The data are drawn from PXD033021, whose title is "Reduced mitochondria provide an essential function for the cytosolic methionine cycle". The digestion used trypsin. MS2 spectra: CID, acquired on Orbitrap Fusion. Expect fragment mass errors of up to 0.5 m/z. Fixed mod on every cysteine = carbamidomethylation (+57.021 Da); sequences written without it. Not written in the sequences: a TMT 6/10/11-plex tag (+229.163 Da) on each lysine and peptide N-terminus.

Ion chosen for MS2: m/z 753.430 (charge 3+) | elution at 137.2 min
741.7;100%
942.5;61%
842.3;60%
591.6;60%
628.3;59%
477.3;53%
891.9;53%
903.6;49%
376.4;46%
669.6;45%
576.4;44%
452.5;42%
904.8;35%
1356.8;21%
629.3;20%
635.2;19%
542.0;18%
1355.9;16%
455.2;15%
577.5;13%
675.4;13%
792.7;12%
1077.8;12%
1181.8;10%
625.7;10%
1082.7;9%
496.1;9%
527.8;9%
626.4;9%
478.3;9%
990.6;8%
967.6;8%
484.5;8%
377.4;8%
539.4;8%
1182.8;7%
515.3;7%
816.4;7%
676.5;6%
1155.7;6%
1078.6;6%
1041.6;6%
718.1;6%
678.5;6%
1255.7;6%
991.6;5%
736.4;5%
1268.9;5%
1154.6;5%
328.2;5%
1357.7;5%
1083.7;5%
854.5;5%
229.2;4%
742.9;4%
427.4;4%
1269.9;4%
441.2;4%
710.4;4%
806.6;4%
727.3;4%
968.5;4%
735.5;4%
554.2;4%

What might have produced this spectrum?
- DAVIPEIDVSSPMVVTK 0.99

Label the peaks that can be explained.
376.4 y1, 377.4 y1+i, 452.5 y6(2+), 477.3 y2, 478.3 y2+i, 484.5 b7(2+), 496.1 y7(2+), 515.3 b3, 539.4 y8(2+), 542.0 b8(2+), 576.4 y3, 577.5 y3+i, 591.6 b9(2+), 628.3 b4, 629.3 b4+i, 635.2 b10(2+), 669.6 b11-H2O(2+), 675.4 y4, 676.5 y4+i, 678.5 b11(2+), 718.1 b12-H2O(2+), 792.7 b13(2+), 806.6 y5, 842.3 b14(2+), 854.5 b6, 891.9 b15(2+), 903.6 y6, 942.5 b16(2+), 967.6 b7, 968.5 b7+i, 990.6 y7, 991.6 y7+i, 1077.8 y8, 1078.6 y8+i, 1082.7 b8, 1083.7 b8+i, 1181.8 b9, 1182.8 b9+i, 1268.9 b10, 1269.9 b10+i, 1355.9 b11